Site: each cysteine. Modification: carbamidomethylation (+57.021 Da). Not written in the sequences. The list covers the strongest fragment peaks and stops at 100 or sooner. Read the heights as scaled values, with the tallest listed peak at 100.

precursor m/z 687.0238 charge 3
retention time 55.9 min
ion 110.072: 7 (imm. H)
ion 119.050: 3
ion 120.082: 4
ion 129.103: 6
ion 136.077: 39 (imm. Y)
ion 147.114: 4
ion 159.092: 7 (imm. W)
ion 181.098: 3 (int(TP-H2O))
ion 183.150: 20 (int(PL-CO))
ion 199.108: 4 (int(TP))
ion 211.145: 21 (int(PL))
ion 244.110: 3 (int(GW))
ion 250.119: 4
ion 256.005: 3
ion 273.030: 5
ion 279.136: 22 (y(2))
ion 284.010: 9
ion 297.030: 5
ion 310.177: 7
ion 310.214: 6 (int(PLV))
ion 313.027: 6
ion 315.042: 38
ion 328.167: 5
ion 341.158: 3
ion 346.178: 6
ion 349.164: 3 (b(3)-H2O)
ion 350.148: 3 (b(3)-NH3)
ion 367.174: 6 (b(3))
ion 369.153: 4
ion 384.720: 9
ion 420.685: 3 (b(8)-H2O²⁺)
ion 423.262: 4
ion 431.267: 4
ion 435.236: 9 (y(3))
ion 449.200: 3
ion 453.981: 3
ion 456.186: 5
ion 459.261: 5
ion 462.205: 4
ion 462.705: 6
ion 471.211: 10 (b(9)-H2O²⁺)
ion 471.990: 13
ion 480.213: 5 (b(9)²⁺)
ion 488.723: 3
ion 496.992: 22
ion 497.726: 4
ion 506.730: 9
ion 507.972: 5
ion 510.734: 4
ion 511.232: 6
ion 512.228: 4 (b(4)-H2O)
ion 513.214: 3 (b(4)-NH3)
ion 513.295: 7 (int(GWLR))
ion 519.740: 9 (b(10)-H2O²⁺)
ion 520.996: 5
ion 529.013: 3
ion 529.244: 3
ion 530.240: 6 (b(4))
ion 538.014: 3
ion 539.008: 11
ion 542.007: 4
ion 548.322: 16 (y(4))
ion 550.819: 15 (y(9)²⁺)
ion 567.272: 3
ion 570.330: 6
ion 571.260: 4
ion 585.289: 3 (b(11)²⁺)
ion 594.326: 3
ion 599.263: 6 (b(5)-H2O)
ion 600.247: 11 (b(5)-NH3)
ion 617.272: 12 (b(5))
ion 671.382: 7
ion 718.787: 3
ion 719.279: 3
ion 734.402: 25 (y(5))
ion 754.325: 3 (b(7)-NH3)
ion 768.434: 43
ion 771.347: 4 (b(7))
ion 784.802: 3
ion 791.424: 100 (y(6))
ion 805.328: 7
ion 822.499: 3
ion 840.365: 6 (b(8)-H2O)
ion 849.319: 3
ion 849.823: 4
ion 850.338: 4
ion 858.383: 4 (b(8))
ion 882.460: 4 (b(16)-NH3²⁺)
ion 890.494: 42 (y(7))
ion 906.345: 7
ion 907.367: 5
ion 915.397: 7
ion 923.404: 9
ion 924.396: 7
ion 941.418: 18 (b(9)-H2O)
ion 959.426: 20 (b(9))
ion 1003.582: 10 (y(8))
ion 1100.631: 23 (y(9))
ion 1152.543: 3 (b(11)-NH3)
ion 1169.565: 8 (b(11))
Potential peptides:
1) QTHYSPGSTPLVGWLRPY, probability 0.99
Elemental formula: C96H139N25O26 | Theoretical neutral mass: 2058.0323 Da | Precursor mass error: +8.4 ppm | Cleavages seen: 13 of 17 | Taxon: Homo sapiens | Precursor neutral mass: 2058.050 Da | Stretches of unproven order: Q1-H3, P6-G7, P17-Y18

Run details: The specimen is from Homo sapiens. Precursors were fragmented using HCD.